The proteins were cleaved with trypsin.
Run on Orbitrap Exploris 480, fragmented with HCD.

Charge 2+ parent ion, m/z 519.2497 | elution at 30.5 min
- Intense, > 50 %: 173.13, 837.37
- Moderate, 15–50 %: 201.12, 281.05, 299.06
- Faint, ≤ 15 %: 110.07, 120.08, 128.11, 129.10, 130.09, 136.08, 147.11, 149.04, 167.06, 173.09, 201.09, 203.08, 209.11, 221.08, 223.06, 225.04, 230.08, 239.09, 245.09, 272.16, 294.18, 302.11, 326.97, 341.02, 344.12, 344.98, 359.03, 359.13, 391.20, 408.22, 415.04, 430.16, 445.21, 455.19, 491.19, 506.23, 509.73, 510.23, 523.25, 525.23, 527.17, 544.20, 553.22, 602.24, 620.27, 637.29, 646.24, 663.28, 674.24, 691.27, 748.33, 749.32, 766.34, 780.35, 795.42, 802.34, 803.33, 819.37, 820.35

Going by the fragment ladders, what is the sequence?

The uncharged mass of the precursor at m/z 519.2497 (2+) is 1036.485 Da.

y-ion series, C-terminus onward, starting at 19.018 (water plus a proton):
y1 147.11: +128.09 = K
y2 294.18: +147.07 = F
y3 408.22: +114.04 = N
y4 523.25: +115.03 = D
y5 637.29: +114.04 = N
y6 766.34: +129.05 = E
y7 837.37: +71.03 = A
Taking the last y ion from MH+ leaves 200.12 = a gap, perhaps L/I + S, or T + V

b series from the N-terminal end, starting value H+ (1.007):
b2 201.12: +200.11 = a gap, perhaps L/I + S, or T + V
b3 272.16: +71.04 = A

Sequence with mass gaps: [gap 200.11]AENDNFK.

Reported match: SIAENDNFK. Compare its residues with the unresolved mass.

- SI: calculated 200.116, observed 200.11
Calculated mass 1036.483 Da; observed 1036.485 Da.

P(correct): 0.99
Marked peaks:
120.08: imm. F
129.10: y1-H2O
130.09: y1-NH3
147.11: y1
173.09: int(AE-CO)
173.13: a2
201.09: int(AE)
201.12: b2
230.08: int(ND)
272.16: b3
294.18: y2
344.12: int(NDN)
391.20: y3-NH3
408.22: y3
430.16: int(AEND)
491.19: int(NDNF)
506.23: y4-NH3
523.25: y4
620.27: y5-NH3
637.29: y5
748.33: y6-H2O
766.34: y6
819.37: y7-H2O
820.35: y7-NH3
837.37: y7